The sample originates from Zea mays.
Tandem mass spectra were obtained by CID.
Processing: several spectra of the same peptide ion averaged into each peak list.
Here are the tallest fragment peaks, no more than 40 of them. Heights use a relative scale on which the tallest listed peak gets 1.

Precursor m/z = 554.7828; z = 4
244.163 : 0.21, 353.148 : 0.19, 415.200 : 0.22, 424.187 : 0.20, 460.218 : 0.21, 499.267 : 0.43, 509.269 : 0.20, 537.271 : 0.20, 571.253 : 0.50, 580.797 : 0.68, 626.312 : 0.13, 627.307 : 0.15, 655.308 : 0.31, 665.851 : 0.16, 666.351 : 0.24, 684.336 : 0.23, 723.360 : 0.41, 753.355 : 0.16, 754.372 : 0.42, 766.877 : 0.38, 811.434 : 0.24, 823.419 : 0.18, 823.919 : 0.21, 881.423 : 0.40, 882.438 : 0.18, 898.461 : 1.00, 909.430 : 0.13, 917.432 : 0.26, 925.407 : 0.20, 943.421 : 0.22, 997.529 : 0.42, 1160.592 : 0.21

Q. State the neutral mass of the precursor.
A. 2215.102 Da, found by subtracting 1.00728 from the m/z and multiplying the difference by 4.

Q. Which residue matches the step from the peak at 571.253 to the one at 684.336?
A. The gap equals 113.083 and corresponds to leucine or isoleucine (L/I), which has a residue mass of 113.084.

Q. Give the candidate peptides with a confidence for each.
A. FASHQLSN[Deamidated]GLYVSGRPEQPK (0.99)

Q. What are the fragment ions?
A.
y2 244.163
internal-SHQ 353.148
internal-ASHQ 424.187
y9^2 499.267
b5 571.253
y10^2 580.797
y12^2 665.851
y12^2 13C 666.351
b6 684.336
y13^2 723.360
b7-18 753.355
y14^2 766.877
y7 811.434
y15^2 823.419
y15^2 13C 823.919
y8 898.461
b9-18 925.407
b9 943.421
y9 997.529
y10 1160.592

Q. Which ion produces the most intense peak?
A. m/z 898.461, ion y8, the last 8 residues (SGRPEQPK), charge 1+.

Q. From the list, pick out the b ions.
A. b5, b6 and b9.

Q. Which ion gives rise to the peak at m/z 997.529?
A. It is y9 at m/z 997.529: the last 9 residues (VSGRPEQPK), charge 1+.